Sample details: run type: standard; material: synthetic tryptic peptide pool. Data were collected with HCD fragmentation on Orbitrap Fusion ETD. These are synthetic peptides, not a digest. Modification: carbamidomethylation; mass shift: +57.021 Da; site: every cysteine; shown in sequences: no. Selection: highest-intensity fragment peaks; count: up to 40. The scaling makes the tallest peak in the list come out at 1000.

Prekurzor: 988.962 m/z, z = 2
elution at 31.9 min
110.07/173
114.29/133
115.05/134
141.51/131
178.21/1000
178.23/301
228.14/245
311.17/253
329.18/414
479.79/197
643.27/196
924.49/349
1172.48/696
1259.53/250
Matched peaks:
y11: 1172.48
b3: 329.18
b3-H2O: 311.17
y12: 1259.53
b2: 228.14
y6: 643.27
H immonium: 110.07
Likeliest peptide: LNTIIYSPESTDSGNTHQ, 0.90
Modified residues: none
Explained intensity: 50%
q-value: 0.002
Measured neutral mass: 1975.909 Da
Cleavage: one end was not made by the enzyme
Residues whose order the peaks leave open: L1-N2, I4-Y6, P8-D12, S13-Q18